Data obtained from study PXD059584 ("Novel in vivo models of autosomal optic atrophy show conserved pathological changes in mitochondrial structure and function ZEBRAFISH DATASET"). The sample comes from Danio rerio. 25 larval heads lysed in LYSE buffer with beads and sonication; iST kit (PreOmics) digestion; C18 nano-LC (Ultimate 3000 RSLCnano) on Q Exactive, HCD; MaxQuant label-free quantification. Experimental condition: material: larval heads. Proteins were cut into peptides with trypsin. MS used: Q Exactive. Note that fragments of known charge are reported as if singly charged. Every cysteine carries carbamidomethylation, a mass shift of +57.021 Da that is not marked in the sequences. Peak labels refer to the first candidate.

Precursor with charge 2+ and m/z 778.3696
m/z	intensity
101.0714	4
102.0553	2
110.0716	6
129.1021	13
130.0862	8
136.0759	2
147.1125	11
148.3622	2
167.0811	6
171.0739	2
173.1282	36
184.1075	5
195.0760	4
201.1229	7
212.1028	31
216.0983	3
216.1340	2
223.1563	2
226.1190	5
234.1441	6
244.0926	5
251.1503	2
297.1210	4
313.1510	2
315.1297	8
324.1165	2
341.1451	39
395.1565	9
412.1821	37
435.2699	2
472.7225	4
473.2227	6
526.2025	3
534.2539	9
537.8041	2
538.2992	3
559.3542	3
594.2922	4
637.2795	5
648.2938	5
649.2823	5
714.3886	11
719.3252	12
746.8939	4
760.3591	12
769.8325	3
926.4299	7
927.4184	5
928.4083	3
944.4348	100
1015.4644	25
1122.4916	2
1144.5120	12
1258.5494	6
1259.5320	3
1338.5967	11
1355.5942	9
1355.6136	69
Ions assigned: 147.1125 -> y1; 234.1441 -> y2; 534.2539 -> y5; 648.2938 -> y6; 719.3252 -> y7; 944.4348 -> y9; 472.7225 -> y9^2; 1015.4644 -> y10; 1144.5120 -> y11; 1258.5494 -> y12; 1355.6136 -> y13; 201.1229 -> b2; 129.1021 -> y1-H2O; 130.0862 -> y1-NH3; 216.1340 -> y2-H2O; 926.4299 -> y9-H2O; 927.4184 -> y9-NH3; 1338.5967 -> y13-NH3; 594.2922 -> b6-H2O; 173.1282 -> a2; 184.1075 -> int PN-CO; 212.1028 -> int PN; 216.0983 -> int NE-CO; 226.1190 -> int PQ; 244.0926 -> int NE; 315.1297 -> int NEA; 341.1451 -> int PNE; 412.1821 -> int PNEA; 101.0714 -> imm Q; 102.0553 -> imm E
Interpretation: TVPNEAPQANGNESK (near certain, 99%)
Modifications: none | Elemental formula: C63H102N20O26 | Calculated monoisotopic mass: 1554.7274 Da | Cleavages seen: 10 of 14 | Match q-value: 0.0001 | Protein: Neural cell adhesion molecule 1a isoform X1 (ncam1a, A0AB32TEP5) | Protein positions: 978-992 | Measured neutral mass: 1554.725 Da